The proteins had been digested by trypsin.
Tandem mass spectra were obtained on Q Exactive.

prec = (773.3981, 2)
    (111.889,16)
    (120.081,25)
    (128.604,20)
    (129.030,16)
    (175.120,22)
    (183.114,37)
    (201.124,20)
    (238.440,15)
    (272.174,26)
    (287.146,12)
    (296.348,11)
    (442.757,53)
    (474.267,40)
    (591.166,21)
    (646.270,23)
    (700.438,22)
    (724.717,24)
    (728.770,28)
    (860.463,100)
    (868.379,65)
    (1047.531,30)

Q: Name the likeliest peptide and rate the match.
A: VTANNWC[Carbamidomethyl]LLTTPR 0.99

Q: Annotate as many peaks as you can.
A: y1 175.120, y2 272.174, y4 474.267, y6 700.438, y7 860.463, b2 201.124, b2-H2O 183.114

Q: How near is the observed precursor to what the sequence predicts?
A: The theoretical m/z is 773.3958, which gives an error of +3.0 ppm.

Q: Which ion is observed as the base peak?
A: Peak at m/z 860.463, assigned y7: the last 7 residues (CLLTTPR), charge 1+.

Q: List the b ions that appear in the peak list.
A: b2.

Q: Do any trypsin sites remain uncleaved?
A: None were missed.